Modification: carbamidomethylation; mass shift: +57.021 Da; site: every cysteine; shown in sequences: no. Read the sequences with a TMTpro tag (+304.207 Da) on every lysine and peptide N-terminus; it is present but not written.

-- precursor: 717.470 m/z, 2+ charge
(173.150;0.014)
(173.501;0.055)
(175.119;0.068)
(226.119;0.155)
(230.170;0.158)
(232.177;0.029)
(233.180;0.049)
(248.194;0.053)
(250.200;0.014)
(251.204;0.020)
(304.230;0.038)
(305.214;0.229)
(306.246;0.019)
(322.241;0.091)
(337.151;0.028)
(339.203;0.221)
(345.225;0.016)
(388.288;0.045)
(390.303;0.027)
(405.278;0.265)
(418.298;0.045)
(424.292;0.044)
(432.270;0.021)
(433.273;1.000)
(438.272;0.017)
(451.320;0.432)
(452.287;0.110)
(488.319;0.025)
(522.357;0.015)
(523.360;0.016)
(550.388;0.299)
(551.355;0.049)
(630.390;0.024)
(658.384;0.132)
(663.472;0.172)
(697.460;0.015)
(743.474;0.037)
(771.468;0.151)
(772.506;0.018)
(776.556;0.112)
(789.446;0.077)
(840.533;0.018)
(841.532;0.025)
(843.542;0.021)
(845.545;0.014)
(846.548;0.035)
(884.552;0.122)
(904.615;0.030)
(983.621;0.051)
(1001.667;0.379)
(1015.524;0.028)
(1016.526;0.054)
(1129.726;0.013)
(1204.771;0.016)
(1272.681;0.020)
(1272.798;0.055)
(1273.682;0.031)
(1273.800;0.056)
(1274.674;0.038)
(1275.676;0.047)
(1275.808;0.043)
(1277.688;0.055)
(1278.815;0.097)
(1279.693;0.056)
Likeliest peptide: QPQLIVK
How sure: 50%
Competing matches: QPQLLVK, probability 50%
The I/L forms fit the peaks equally well.
What each peak is, assuming the first:
b1	433.273
y1	451.320
y6	1001.667
y2	550.388
a1	405.278
cleaved tag	305.214
int. PQL	339.203
y3	663.472
int. PQ	226.119
b4	771.468
b3	658.384
b5	884.552
y4	776.556
int. PQLI	452.287
b6	983.621
int. PQLIV	551.355
a4	743.474
y5	904.615
a3	630.390

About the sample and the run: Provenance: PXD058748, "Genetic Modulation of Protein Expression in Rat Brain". The sample derives from Rattus norvegicus. Sample conditions: material: whole brain. Protein digestion was performed with trypsin. The instrument was Orbitrap Fusion, and the fragmentation method was HCD.